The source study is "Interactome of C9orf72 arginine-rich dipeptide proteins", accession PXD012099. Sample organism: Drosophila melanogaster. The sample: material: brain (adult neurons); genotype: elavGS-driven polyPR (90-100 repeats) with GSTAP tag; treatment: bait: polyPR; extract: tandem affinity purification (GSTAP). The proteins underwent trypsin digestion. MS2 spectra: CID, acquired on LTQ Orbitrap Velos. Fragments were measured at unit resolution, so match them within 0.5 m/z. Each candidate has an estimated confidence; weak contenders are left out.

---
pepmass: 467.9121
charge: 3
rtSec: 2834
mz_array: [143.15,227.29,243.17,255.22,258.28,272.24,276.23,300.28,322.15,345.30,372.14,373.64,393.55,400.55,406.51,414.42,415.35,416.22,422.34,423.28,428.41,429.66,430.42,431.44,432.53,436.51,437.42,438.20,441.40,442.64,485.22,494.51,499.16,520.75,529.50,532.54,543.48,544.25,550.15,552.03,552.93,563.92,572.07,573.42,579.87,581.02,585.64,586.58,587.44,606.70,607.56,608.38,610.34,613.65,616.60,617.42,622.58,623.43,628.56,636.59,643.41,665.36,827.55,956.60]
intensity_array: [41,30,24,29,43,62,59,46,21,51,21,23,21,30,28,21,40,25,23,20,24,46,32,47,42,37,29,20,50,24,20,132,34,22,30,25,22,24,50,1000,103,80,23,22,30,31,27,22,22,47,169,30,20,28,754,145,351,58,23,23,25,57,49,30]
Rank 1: (cam)-IEDEIARLEEK (80%); else IE(cam)DEIARLEEK (5%)
Fragment assignments for the leading candidate:
  258.28 y2-H2O
  272.24 a2
  276.23 y2
  300.28 b2
  415.35 b3
  494.51 y8 2+
  544.25 b4
  552.03 y9 2+
  607.56 y10-H2O 2+
  616.60 y10 2+